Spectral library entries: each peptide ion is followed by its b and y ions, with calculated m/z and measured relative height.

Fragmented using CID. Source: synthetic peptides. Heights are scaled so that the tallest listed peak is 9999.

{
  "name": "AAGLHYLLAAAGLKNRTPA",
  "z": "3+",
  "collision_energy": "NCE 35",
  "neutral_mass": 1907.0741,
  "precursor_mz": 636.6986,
  "peaks": [[187.1077, 225, "y2"], [200.1030, 230, "b3"], [288.1554, 144, "y3"], [307.1583, 15, "b6^2"], [313.1870, 258, "b4"], [343.7008, 372, "y6^2"], [363.7003, 17, "b7^2"], [400.2429, 186, "y7^2"], [420.2423, 233, "b8^2"], [428.7536, 647, "y8^2"], [444.2565, 323, "y4"], [450.2459, 1052, "b5"], [455.7609, 504, "b9^2"], [464.2722, 556, "y9^2"], [491.2794, 414, "b10^2"], [499.7907, 690, "y10^2"], [526.7980, 675, "b11^2"], [535.3093, 929, "y11^2"], [555.3087, 358, "b12^2"], [558.2994, 2436, "y5"], [591.8513, 1378, "y12^2"], [611.8508, 237, "b13^2"], [613.3093, 5278, "b6"], [648.3933, 1853, "y13^2"], [675.8983, 55, "b14^2"], [686.3944, 1828, "y6"], [726.3933, 462, "b7"], [729.9250, 7563, "y14^2"], [732.9197, 233, "b15^2"], [798.4545, 9999, "y15^2"], [799.4785, 3330, "y7"], [810.9703, 493, "b16^2"], [839.4774, 965, "b8"], [854.9965, 583, "y16^2"], [856.4999, 1629, "y8"], [861.4941, 1222, "b17^2"], [883.5072, 2422, "y17^2"], [910.0205, 130, "b18^2"], [910.5145, 1023, "b9"], [919.0258, 121, "y18^2"], [927.5370, 462, "y9"], [981.5516, 623, "b10"], [998.5742, 410, "y10"], [1052.5887, 339, "b11"], [1069.6113, 264, "y11"], [1109.6102, 651, "b12"], [1182.6953, 85, "y12"], [1222.6942, 404, "b13"], [1295.7794, 69, "y13"], [1350.7892, 17, "b14"], [1464.8322, 3, "b15"]]
}

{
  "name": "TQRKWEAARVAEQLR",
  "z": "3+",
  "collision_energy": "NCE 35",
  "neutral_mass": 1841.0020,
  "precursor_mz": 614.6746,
  "peaks": [[175.1190, 475, "y1"], [193.6110, 5, "b3^2"], [230.1135, 446, "b2"], [273.1557, 47, "y4^2"], [288.2030, 322, "y2"], [308.6743, 166, "y5^2"], [350.6981, 174, "b5^2"], [358.2085, 261, "y6^2"], [386.2146, 1177, "b3"], [415.2194, 266, "b6^2"], [416.2616, 4165, "y3"], [436.2591, 591, "y7^2"], [450.7379, 264, "b7^2"], [471.7776, 627, "y8^2"], [486.2565, 544, "b8^2"], [514.3096, 820, "b4"], [545.3042, 1256, "y4"], [571.8174, 1092, "y10^2"], [616.3413, 775, "y5"], [649.3598, 1077, "b11^2"], [664.8571, 5107, "y11^2"], [700.3889, 1371, "b5"], [713.8811, 9628, "b12^2"], [715.4097, 8095, "y6"], [728.9046, 9999, "y12^2"], [777.9104, 7699, "b13^2"], [806.9551, 198, "y13^2"], [829.4315, 7070, "b6"], [834.4525, 6298, "b14^2"], [871.5108, 72, "y7"], [900.4686, 337, "b7"], [942.5479, 72, "y8"], [971.5057, 359, "b8"], [1013.5851, 93, "y9"], [1127.6068, 51, "b9"], [1142.6277, 23, "y10"], [1297.7124, 3, "b11"], [1328.7069, 6, "y11"], [1554.8136, 5, "b13"]]
}

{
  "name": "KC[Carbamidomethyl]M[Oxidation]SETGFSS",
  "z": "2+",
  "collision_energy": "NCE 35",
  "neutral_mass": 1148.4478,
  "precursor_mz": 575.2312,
  "peaks": [[193.0819, 1384, "y2"], [289.1329, 87, "b2"], [340.1503, 226, "y3"], [377.1489, 1, "b6^2"], [397.1718, 344, "y4"], [405.6597, 42, "b7^2"], [436.1683, 374, "b3"], [479.1939, 1442, "b8^2"], [498.2195, 1366, "y5"], [522.7099, 9999, "b9^2"], [523.2003, 9999, "b4"], [627.2620, 153, "y6"], [652.2429, 1693, "b5"], [714.2941, 368, "y7"], [753.2906, 1223, "b6"], [810.3121, 897, "b7"], [861.3295, 134, "y8"], [957.3805, 6528, "b8"], [1021.3601, 29, "y9"], [1044.4125, 308, "b9"]]
}

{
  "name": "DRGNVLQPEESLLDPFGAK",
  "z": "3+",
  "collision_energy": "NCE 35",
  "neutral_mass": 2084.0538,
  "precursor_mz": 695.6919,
  "peaks": [[218.1499, 13, "y2"], [260.1499, 41, "y5^2"], [272.1353, 26, "b2"], [275.1714, 148, "y3"], [317.6634, 26, "y6^2"], [328.1797, 484, "b6^2"], [329.1568, 60, "b3"], [374.2054, 62, "y7^2"], [392.2090, 1462, "b7^2"], [422.2398, 77, "y4"], [430.7475, 140, "y8^2"], [443.1997, 363, "b4"], [474.2635, 142, "y9^2"], [505.2567, 414, "b9^2"], [519.2925, 2203, "y5"], [542.2681, 1030, "b5"], [569.7780, 640, "b10^2"], [603.3060, 491, "y11^2"], [613.2940, 1998, "b11^2"], [634.3195, 6489, "y6"], [651.8325, 5351, "y12^2"], [655.3522, 1651, "b6"], [669.8361, 8827, "b12^2"], [715.8618, 292, "y13^2"], [726.3781, 7856, "b13^2"], [747.4036, 9999, "y7"], [772.4037, 303, "y14^2"], [783.4108, 7421, "b7"], [821.9380, 106, "y15^2"], [832.4179, 162, "b15^2"], [860.4876, 1038, "y8"], [880.4636, 21, "b8"], [905.9521, 319, "b16^2"], [907.4702, 131, "y17^2"], [934.4629, 285, "b17^2"], [947.5197, 1139, "y9"], [969.9814, 1528, "b18^2"], [985.5208, 79, "y18^2"], [1009.5061, 155, "b9"], [1076.5623, 430, "y10"], [1138.5487, 61, "b10"], [1205.6049, 76, "y11"], [1225.5808, 83, "b11"], [1302.6576, 1391, "y12"], [1338.6648, 82, "b12"]]
}

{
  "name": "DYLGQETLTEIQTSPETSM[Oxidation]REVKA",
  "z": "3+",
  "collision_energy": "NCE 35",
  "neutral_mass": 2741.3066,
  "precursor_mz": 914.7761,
  "peaks": [[279.0975, 425, "b2"], [317.2183, 67, "y3"], [375.2024, 28, "y6^2"], [392.1816, 420, "b3"], [446.2609, 42, "y4"], [449.2031, 190, "b4"], [469.2422, 64, "y8^2"], [577.2617, 247, "b5"], [582.2899, 494, "y10^2"], [602.3621, 47, "y5"], [625.8059, 781, "y11^2"], [676.3297, 521, "y12^2"], [706.3043, 640, "b6"], [740.3590, 726, "y13^2"], [749.3975, 98, "y6"], [796.9011, 1306, "y14^2"], [807.3519, 436, "b7"], [836.4294, 35, "y7"], [861.4224, 1874, "y15^2"], [911.9462, 7, "y16^2"], [920.4360, 34, "b8"], [937.4772, 92, "y8"], [968.4882, 1660, "y17^2"], [1019.0121, 3838, "y18^2"], [1021.4836, 303, "b9"], [1083.5333, 4560, "y19^2"], [1147.5626, 1665, "y20^2"], [1149.0337, 903, "b20^2"], [1150.5262, 159, "b10"], [1163.5725, 316, "y10"], [1176.0734, 9999, "y21^2"], [1213.5551, 122, "b21^2"], [1232.6155, 1760, "y22^2"], [1250.6045, 140, "y11"], [1263.0892, 138, "b22^2"], [1263.6104, 354, "b11"], [1351.6522, 46, "y12"], [1391.6689, 42, "b12"], [1479.7108, 25, "y13"], [1492.7166, 67, "b13"], [1579.7487, 30, "b14"], [1592.7948, 23, "y14"], [1805.8440, 10, "b16"]]
}

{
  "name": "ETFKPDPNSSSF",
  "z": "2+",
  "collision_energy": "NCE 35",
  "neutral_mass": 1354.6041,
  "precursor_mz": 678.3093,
  "peaks": [[231.0975, 307, "b2"], [253.1183, 2898, "y2"], [340.1503, 993, "y3"], [359.6740, 82, "b6^2"], [378.1660, 596, "b3"], [408.2003, 27, "b7^2"], [427.1823, 762, "y4"], [465.2218, 126, "b8^2"], [489.7300, 792, "y9^2"], [506.2609, 1456, "b4"], [508.7378, 545, "b9^2"], [541.2253, 168, "y5"], [552.2538, 464, "b10^2"], [563.2642, 1754, "y10^2"], [595.7698, 2219, "b11^2"], [603.3137, 317, "b5"], [613.7880, 184, "y11^2"], [638.2780, 5331, "y6"], [718.3406, 3205, "b6"], [753.3050, 258, "y7"], [815.3934, 294, "b7"], [850.3577, 9999, "y8"], [929.4363, 1326, "b8"], [978.4527, 2206, "y9"], [1016.4683, 2494, "b9"], [1103.5004, 3393, "b10"], [1125.5211, 1193, "y10"], [1190.5323, 621, "b11"], [1226.5688, 10, "y11"]]
}